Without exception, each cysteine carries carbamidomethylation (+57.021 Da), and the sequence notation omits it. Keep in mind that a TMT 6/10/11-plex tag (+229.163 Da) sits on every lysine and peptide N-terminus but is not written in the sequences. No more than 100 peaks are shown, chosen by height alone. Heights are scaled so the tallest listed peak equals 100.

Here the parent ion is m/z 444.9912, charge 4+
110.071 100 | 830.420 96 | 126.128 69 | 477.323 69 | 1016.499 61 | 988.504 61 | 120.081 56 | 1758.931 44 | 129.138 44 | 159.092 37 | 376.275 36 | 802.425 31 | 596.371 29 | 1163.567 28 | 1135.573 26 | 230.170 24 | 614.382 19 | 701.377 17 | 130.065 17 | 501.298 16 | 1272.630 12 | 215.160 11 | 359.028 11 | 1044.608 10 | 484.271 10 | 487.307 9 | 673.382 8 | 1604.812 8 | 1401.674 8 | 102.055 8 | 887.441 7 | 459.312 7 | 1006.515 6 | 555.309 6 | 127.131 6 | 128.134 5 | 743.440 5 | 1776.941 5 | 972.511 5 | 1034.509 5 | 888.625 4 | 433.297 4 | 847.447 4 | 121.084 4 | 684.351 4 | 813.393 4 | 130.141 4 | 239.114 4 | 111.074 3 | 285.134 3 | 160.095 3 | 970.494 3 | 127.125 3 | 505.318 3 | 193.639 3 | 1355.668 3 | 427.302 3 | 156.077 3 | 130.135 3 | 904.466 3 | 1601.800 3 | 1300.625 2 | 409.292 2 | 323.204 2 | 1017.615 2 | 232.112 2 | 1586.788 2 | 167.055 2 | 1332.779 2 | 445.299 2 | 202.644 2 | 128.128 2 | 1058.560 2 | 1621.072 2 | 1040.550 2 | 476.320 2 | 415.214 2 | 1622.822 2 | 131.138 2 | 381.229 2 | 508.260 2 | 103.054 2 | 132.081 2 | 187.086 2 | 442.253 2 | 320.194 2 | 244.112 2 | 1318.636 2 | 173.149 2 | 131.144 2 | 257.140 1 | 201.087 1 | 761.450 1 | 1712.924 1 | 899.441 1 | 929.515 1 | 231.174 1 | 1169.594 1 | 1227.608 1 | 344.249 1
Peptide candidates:
1) RDAEEWFHTK, confident
Modifications: only the fixed ones
Elemental formula: C75[13C]8H123N19[15N]2O22
Theoretical neutral mass: 1775.9361 Da
Share of listed intensity explained: 81%
Backbone bonds with an ion: 8 of 9
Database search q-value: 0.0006
Protein match: Keratin, type I cytoskeletal 13 (KRT13, P13646)
Organism: Homo sapiens
Precursor neutral mass: 1775.936 Da
Assigned peaks:
y1 +K	376.275
y2 +T	477.323
y3 +H	614.382
y4 +F	761.450
y4(2+)	381.229
b1(2+) +R	193.639
b2 +D	501.298
b4 +AE	701.377
b5 +E	830.420
b6 +W	1016.499
b7 +F	1163.567
b8 +H	1300.625
b9 +T	1401.674
y2-H2O	459.312
y3-H2O	596.371
y4-H2O	743.440
y5-H2O	929.515
y6-H2O	1058.560
b2-NH3	484.271
b3-NH3	555.309
b4-NH3	684.351
b5-NH3	813.393
a4	673.382
a5	802.425
a6	988.504
a7	1135.573
a8	1272.630
p	1776.941
int. AE	201.087
int. HT	239.114
int. FH-CO	257.140
int. FH	285.134
Imm-E	102.055
Imm-H	110.071
Imm-F	120.081
Imm-W	159.092
tag ion	230.170
tag reporter	126.128
tag reporter	127.125
tag reporter	127.131
tag reporter	128.128
tag reporter	128.134
tag reporter	129.138
tag reporter	130.135
tag reporter	130.141
tag reporter	131.138
tag reporter	131.144
Imm-H M+1	111.074
Imm-F M+1	121.084
Imm-W M+1	160.095
tag ion M+1	231.174

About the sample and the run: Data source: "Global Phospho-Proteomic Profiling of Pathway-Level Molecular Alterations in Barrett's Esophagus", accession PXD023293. Sample origin: Homo sapiens. Sample conditions: material: esophageal biopsy; multiplexed: Barrett's esophagus, paired adjacent normal and non-Barrett's control biopsies. For digestion, trypsin was used. Instrument of acquisition: Q Exactive HF-X. The software merged each recognised isotope cluster into one peak at charge 1.